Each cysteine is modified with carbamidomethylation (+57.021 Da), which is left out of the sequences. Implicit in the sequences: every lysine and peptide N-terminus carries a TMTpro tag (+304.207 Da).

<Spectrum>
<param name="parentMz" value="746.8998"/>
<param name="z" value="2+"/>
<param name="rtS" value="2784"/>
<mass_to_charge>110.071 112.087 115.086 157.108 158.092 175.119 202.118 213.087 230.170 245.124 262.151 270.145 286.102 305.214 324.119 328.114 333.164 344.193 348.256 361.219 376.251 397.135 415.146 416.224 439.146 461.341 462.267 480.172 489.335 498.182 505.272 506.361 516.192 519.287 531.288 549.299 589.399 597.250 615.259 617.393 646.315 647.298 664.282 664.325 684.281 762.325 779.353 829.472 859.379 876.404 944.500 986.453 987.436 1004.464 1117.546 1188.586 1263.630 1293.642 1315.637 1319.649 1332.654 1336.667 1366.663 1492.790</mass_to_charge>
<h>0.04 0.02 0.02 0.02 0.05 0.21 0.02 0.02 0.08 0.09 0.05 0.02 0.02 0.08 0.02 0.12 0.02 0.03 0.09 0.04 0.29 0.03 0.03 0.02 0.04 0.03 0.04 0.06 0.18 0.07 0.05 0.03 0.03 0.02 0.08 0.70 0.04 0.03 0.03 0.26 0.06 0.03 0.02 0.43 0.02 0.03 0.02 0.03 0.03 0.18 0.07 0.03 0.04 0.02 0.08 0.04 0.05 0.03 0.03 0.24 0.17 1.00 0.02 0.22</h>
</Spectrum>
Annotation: {"y1": 175.119, "y2": 262.151, "y3": 361.219, "y4": 462.267, "y5": 549.299, "y6": 664.325, "y7": 779.353, "y8": 876.404, "y9": 1004.464, "y10": 1117.546, "b1": 376.251, "b2": 489.335, "b3": 617.393, "b5": 829.472, "b6": 944.500, "y1-18": 157.108, "y1-17": 158.092, "y2-17": 245.124, "y3-17": 344.193, "y5-18": 531.288, "y6-18": 646.315, "y6-17": 647.298, "y7-17": 762.325, "y8-17": 859.379, "y9-18": 986.453, "y9-17": 987.436, "a1": 348.256, "a2": 461.341, "a3": 589.399, "p": 1492.790, "internal-PD": 213.087, "internal-PDD": 328.114, "internal-PDDS": 415.146, "internal-PDDST": 516.192, "internal-PDDSTV": 615.259, "Imm-R-17": 112.087, "intact tag": 305.214}
What it could be:
1. ALQPDDSTVSR | 99%
Modified residues: only the fixed ones; Bonds covered: 10 of 10; Protein: HEAT repeat-containing protein 6 (Heatr6, Q6P1G0); Position in protein: 39-49; Organism: Mus musculus

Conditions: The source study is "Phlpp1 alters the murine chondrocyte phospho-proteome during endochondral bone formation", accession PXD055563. The sample analysed here came from Mus musculus. Recorded for this sample: material: chondrocytes; extract: total protein (unenriched); fraction: 06. The proteins underwent trypsin digestion. Instrument for these spectra: Orbitrap Fusion Lumos.